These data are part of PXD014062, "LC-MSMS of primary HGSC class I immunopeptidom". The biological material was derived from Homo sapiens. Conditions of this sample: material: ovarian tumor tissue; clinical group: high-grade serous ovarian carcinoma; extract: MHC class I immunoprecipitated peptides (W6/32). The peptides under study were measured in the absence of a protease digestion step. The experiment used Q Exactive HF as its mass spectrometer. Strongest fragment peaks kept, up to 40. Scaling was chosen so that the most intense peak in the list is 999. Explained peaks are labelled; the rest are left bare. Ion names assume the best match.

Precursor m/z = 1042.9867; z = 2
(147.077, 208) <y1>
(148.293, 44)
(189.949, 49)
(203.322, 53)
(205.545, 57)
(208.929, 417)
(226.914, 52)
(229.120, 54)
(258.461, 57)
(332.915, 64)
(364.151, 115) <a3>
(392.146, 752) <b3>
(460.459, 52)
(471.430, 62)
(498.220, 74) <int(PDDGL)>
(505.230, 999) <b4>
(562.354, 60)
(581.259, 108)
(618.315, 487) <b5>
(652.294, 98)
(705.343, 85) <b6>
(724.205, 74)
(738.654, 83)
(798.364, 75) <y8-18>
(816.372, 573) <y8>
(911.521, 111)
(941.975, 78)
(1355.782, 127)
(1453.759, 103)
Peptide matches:
- [Acetyl]-ADYLISGGTSYVPDDGLTAQ 90%
Molecular formula: C91H137N21O35
Calculated monoisotopic mass: 2083.9586 Da
Mass error: +0.1 ppm
Explained intensity: 65%
Backbone bonds with an ion: 6 of 19
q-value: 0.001
Species: Homo sapiens
Precursor neutral mass: 2083.959 Da
Stretches of unproven order: A1-Y3, G7-V12, P13-A19